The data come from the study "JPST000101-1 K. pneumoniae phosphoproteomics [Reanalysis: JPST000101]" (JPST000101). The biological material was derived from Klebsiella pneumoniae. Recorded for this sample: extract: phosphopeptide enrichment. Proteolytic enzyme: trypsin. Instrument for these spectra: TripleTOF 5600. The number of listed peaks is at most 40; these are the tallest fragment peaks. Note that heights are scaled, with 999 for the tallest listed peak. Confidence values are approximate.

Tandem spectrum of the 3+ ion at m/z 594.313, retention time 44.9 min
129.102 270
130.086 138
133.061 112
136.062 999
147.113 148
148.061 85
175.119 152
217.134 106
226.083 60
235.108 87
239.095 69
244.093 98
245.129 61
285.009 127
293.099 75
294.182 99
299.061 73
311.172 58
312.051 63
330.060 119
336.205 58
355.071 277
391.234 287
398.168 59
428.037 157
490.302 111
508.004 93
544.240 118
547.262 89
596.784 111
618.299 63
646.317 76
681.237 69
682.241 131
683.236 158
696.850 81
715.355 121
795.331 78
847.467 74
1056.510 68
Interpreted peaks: y1 +K 147.11 | y2 +F 294.18 | y3 +P 391.23 | y4 +V 490.30 | b2 +DQ 244.09 | b5 +GKD 544.24 | b11(2+) 596.78 | b12(2+) +V 646.32 | y1-H2O 129.10 | y1-NH3 130.09 | b2-H2O 226.08 | int(HVV) 336.21
Peptide matches:
#1 DQGKDPATLEHVVPFK, strong, 90%
Modified residues: none
Calculated mass: 1779.9155 Da
Intensity explained: 30%
Cleavages seen: 7 of 15
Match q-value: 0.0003
Observed mass: 1779.917 Da
Order not fixed by the main ion series: D1-Q2, G3-D5, P6-H11